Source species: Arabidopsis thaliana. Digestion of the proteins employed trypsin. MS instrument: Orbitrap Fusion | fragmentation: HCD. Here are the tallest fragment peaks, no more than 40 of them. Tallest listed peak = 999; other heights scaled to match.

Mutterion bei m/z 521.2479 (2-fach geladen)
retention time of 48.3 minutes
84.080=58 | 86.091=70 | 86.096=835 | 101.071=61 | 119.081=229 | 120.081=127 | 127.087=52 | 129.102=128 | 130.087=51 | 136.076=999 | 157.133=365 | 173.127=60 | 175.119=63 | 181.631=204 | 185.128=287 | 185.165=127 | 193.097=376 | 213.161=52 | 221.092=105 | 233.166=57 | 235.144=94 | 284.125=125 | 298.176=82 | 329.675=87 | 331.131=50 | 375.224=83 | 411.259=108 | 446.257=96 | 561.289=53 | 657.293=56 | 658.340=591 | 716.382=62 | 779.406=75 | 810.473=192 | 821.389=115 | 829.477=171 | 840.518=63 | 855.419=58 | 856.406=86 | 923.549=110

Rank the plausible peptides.
GYYPDALDK - 98%

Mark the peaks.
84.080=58 Imm-K-NH3 | 86.091=70 none | 86.096=835 Imm-L/I | 101.071=61 none | 119.081=229 none | 120.081=127 none | 127.087=52 none | 129.102=128 y1-H2O | 130.087=51 y1-NH3 | 136.076=999 Imm-Y | 157.133=365 int(AL-CO) | 173.127=60 none | 175.119=63 none | 181.631=204 none | 185.128=287 int(AL) | 185.165=127 none | 193.097=376 a2 | 213.161=52 none | 221.092=105 b2 | 233.166=57 none | 235.144=94 none | 284.125=125 int(PDA) | 298.176=82 none | 329.675=87 y6^2 | 331.131=50 none | 375.224=83 y3 | 411.259=108 none | 446.257=96 y4 | 561.289=53 y5 | 657.293=56 none | 658.340=591 y6 | 716.382=62 none | 779.406=75 none | 810.473=192 none | 821.389=115 none | 829.477=171 none | 840.518=63 none | 855.419=58 none | 856.406=86 none | 923.549=110 none

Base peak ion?
You are looking at Imm-Y at m/z 136.076, which corresponds to the immonium ion of tyrosine.